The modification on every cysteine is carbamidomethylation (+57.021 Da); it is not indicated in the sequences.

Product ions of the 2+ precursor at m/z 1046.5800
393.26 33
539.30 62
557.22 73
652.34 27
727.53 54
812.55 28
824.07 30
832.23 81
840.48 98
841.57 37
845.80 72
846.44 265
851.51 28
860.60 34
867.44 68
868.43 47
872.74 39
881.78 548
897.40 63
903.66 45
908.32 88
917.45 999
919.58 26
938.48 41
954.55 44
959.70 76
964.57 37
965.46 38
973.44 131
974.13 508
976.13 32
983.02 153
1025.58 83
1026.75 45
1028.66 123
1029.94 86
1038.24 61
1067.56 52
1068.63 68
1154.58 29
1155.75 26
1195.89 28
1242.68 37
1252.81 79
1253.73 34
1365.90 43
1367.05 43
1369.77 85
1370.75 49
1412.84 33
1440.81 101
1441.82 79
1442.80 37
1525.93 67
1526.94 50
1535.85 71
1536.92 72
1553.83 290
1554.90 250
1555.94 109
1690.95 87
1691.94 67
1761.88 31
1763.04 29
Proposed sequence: AAREEGILGGISSGAAIHAALK
Conf.: secure
Could also be: none in contention
PTMs: none
Elemental formula: C90H154N28O29
Calculated mass: 2091.1437 Da
Precursor error: +0.9 ppm
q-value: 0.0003
Species: Thermaerobacillus caldiproteolyticus
Precursor neutral mass: 2091.145 Da
Residues whose order the peaks leave open: A1-E5, G6-I7, G14-A15
Assigned peaks: 917.45: b20 2+ | 881.78: b19 2+ | 1553.83: b17 | 846.44: b18 2+ | 1554.90: b17 M+1 | 973.44: b21 2+ | 1440.81: b16 | 840.48: b8 | 1690.95: b18 | 1369.77: b15 | 1025.58: y11 | 1441.82: b16 M+1 | 1252.81: y14 | 557.22: b5 | 1525.93: a17 | 1691.94: b18 M+1 | 727.53: b7 | 1067.56: b11 | 1370.75: b15 M+1 | 1026.75: y11 M+1 | 954.55: b10 | 1367.05: y15 M+1 | 1365.90: y15 | 938.48: y10 | 841.57: b8 M+1 | 1253.73: y14 M+1 | 1412.84: a16 | 1761.88: b19 | 1763.04: b19 M+1 | 1154.58: b12 | 812.55: a8 | 851.51: y9 | 652.34: y6 | 1155.75: b12 M+1

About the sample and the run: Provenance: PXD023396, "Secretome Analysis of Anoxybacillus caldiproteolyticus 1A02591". The sample material stems from Thermaerobacillus caldiproteolyticus. Sample conditions: strain: 1A02591; material: culture supernatant (secretome); medium: casein medium (0.3% casein, 0.2% yeast extract, artificial seawater, pH 7.5); time: 12 h growth at 55°C; extract: TCA/acetone precipitated proteins, trypsin digest; genome: JAEILW000000000. Digestion was done with trypsin. Instrument = LTQ Orbitrap Elite; fragmentation = CID. Low-resolution MS/MS; allow 0.5 m/z on fragment masses.